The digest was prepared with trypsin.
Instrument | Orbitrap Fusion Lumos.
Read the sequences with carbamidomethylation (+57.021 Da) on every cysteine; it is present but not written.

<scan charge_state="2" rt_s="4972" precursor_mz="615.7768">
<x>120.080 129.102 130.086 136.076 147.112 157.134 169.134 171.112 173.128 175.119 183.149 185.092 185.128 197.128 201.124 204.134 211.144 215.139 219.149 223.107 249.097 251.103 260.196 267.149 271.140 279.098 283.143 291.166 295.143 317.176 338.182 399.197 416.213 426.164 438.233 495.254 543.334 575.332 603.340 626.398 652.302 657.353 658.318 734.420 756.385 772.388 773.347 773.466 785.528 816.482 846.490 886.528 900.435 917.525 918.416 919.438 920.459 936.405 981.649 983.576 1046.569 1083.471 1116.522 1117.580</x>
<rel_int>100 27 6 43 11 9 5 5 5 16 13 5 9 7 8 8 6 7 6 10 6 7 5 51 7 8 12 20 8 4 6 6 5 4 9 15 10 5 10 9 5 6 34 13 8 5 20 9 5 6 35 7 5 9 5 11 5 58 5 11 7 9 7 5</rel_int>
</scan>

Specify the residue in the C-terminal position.
K = lysine.

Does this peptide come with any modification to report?
Nope.

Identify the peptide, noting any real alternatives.
FFYDYGFSGK
Confidence in the match: 99%
Next best: none

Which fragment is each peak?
{"imm F": 120.080, "y1-H2O": 129.102, "y1-NH3": 130.086, "imm Y": 136.076, "y1": 147.112, "y2": 204.134, "int(YD-CO)": 251.103, "a2": 267.149, "int(YD)": 279.098, "y3": 291.166, "b2": 295.143, "int(FYD)": 426.164, "y4": 438.233, "y5": 495.254, "y6": 658.318, "y7": 773.347, "y8": 936.405, "y9": 1083.471}

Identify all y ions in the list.
y1, y2, y3, y4, y5, y6, y7, y8 and y9.

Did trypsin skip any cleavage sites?
Zero missed sites.

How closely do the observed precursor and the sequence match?
Calculated m/z 615.7769 implies an error of -0.2 ppm.

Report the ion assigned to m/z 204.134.
Ion y2 is the peak at m/z 204.134: the last 2 residues (GK), charge 1+.